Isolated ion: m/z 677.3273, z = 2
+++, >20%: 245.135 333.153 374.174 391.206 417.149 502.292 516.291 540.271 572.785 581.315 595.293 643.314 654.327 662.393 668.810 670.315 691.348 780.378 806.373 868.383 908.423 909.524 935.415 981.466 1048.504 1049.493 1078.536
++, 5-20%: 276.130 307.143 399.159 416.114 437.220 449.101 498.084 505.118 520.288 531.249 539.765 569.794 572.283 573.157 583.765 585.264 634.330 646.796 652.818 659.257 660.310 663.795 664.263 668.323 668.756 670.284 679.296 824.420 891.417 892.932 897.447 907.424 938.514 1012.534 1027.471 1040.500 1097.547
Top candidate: FQGLQHLLC(+57.02)TH
Match probability: 90%
Formula: C60H92N18O16S
Calculated mass: 1352.6659 Da
Precursor mass error: -19.1 ppm
Share of listed intensity explained: 34%
Cleavages seen: 8 of 10
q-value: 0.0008
Order not fixed by the main ion series: F1-Q2, T10-H11
Fragment annotation: b2 276.13, b3 333.15, y3 417.15, y9-NH3^2+ 531.25, y9^2+ 539.77, b9-H2O^2+ 540.27, y10-NH3^2+ 595.29, y5 643.31, precursor-H2O^2+ 668.32, precursor-NH3^2+ 668.81, y6 780.38, b7 824.42, y7-NH3 891.42, y7 908.42, y9 1078.54, b9 1097.55

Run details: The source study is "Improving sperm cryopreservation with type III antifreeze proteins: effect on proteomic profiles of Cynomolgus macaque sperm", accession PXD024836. Conditions of this sample: organism: Macaca fascicularis; material: sperm. Digestion enzyme: trypsin. Spectra from timsTOF Pro.